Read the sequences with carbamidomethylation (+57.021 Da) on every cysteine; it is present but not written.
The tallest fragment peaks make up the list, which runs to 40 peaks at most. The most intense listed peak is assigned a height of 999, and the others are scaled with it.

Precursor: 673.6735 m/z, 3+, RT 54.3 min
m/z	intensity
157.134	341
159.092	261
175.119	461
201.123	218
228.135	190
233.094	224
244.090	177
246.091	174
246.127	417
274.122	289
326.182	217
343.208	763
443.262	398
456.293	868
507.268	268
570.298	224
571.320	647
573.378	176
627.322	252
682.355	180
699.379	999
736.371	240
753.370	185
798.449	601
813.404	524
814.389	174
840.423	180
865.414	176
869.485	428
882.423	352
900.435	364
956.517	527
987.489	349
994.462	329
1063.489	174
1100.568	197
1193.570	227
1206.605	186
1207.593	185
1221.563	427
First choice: DRVAQGWSYSAVQDIPAR (confident, 99%)
Mods: none; Share of listed intensity explained: 65%; Bond coverage: 12 of 17; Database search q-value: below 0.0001; Stretches of unproven order: D1-Q5, P16-A17
Annotated peaks: y1 (175.119); y3 (343.208); y4 (456.293); y5 (571.320); y6 (699.379); y7 (798.449); y8 (869.485); y9 (956.517); y11 (1206.605); b5 (570.298); b6 (627.322); b7 (813.404); b8 (900.435); b9 (1063.489); b11 (1221.563); y3-NH3 (326.182); y6-NH3 (682.355); b8-H2O (882.423); a11 (1193.570); int(VQ) (228.135); Imm-W (159.092)

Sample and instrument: Source species: Mus musculus. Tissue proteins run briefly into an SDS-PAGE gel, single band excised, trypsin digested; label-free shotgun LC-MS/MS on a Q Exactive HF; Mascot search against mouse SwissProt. The proteins underwent trypsin digestion. Measured on Q Exactive HF (HCD).